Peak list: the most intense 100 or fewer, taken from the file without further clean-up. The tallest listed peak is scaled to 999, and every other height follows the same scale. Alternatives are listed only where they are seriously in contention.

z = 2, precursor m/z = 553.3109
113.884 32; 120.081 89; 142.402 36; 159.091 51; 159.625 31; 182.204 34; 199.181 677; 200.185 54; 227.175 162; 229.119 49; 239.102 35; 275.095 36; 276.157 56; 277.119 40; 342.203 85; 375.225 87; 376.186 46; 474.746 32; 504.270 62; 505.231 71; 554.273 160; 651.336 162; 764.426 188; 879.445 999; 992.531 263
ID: LLDLFEVEK
Est. probability: 99%
Monoisotopic mass: 1104.6067 Da | Precursor mass error: +0.5 ppm | Share of listed intensity explained: 87% | Cleavages seen: 7 of 8 | Protein match: Poly [ADP-ribose] polymerase 2 (PARP2, Q9UGN5) | Location: 401-409 | Taxon: Homo sapiens | Observed mass: 1104.607 Da | Specificity: one end was not made by the enzyme
Matched peaks:
276.157,y2
375.225,y3
504.270,y4
651.336,y5
764.426,y6
879.445,y7
992.531,y8
227.175,b2
342.203,b3
199.181,a2
229.119,internal LD
277.119,internal FE
376.186,internal DLF
505.231,internal DLFE
120.081,F immonium
200.185,a2 isotope

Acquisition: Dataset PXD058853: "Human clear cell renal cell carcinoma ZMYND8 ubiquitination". Origin (species): Homo sapiens. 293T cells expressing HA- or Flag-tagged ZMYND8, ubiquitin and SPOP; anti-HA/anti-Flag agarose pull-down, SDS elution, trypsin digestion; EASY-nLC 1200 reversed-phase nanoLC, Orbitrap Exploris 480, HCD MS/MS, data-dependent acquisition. Conditions of this sample: strain: HEK293T; material: cell lysate immunoprecipitate; genotype: overexpression of tagged ZMYND8, ubiquitin and SPOP. Peptides were produced with trypsin as the protease. Note that fragments of known charge are reported as if singly charged.